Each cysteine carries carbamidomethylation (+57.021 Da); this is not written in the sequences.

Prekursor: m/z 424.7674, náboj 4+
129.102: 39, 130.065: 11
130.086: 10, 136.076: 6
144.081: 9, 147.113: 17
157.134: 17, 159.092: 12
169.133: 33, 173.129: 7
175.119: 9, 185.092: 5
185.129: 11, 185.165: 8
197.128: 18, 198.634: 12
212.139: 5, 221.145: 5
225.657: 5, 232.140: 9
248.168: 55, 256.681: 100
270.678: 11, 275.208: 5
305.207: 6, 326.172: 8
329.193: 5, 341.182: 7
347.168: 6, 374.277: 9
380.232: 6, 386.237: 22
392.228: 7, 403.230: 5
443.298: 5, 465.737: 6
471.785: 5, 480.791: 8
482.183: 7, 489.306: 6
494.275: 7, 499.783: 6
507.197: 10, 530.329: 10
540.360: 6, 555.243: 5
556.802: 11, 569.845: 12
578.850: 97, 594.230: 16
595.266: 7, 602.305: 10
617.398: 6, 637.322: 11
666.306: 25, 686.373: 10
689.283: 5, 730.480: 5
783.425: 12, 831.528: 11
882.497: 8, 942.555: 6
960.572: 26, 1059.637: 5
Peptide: KKSPVPVETLKDVKK - 0.99
Modifications: none | Molecular formula: C77H138N20O22 | Monoisotopic mass: 1695.0295 Da | Precursor mass error: +6.5 ppm | Backbone bonds with an ion: 12 of 14 | Source protein: Leucine-rich repeat flightless-interacting protein 1 (LRRFIP1, Q32MZ4) | Position in protein: 579-593 | Neutral mass: 1695.040 Da | Residues the ladder does not order: S3-P4
What each peak is:
147.113: y1
275.208: y2
374.277: y3
489.306: y4
617.398: y5
730.480: y6
831.528: y7
960.572: y8
480.791: y8++
1059.637: y9
530.329: y9++
578.850: y10++
386.237: y10+++
129.102: b2++
221.145: b4++
270.678: b5++
130.086: y1-NH3
942.555: y8-H2O
471.785: y8-H2O++
569.845: y10-H2O++
212.139: b4-H2O++
326.172: int(PVE)

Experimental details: The sample originates from Homo sapiens. Sample conditions: strain: HEK293T; material: cells. Proteins were proteolysed with trypsin. Fragmentation mode: HCD.